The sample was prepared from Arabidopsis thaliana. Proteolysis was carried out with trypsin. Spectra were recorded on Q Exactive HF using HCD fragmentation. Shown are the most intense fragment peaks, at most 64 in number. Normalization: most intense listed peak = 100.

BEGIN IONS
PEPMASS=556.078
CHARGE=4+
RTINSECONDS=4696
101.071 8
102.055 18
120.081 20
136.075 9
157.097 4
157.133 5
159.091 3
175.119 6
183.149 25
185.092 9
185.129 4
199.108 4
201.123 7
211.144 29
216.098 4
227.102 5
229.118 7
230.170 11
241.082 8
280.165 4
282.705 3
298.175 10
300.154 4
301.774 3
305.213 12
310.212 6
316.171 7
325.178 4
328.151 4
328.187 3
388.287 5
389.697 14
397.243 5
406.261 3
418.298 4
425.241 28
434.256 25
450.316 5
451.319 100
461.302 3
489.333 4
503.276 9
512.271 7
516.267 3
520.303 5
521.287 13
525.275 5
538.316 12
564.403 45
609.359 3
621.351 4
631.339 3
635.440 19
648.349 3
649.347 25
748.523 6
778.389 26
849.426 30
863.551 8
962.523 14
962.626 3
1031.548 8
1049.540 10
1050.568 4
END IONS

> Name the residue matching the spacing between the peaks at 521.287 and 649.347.
The residue matching the gap of 128.060 is glutamine (Q), residue mass 128.059.

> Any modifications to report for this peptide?
Yes. Mods: a TMTpro tag on the N-terminus and a TMTpro tag on K15.

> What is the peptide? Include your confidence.
- (+304.21)-ESQEALSPLVDLALK(+304.21) | very high

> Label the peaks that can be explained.
mz,ion
451.319,y1
564.403,y2
849.426,b5
211.144,internal PL
425.241,internal PLVD
778.389,b4
434.256,b1
649.347,b3
183.149,internal PL-CO
635.440,y3
102.055,immonium E
521.287,b2
305.213,cleaved tag
298.175,internal LSP
1049.540,b7
185.092,internal SP
503.276,b2-H2O
863.551,y5
101.071,immonium Q
201.123,internal LS
229.118,internal DL
748.523,y4
310.212,internal PLV
157.133,internal AL-CO
397.243,internal SPLV
157.097,internal SP-CO
185.129,internal AL
300.154,internal DLA
216.098,internal SQ
621.351,a3
280.165,internal LSP-H2O
282.705,y2++
962.626,y6
406.261,a1
609.359,internal PLVDLA
328.187,internal LVD
631.339,b3-H2O

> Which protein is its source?
Probable phosphoglucomutase, cytoplasmic 1 (At1g23190, O49299), residues 552 to 566 (other genes whose proteins hold it: 3).

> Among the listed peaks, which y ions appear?
y1, y2, y3, y4, y5 and y6.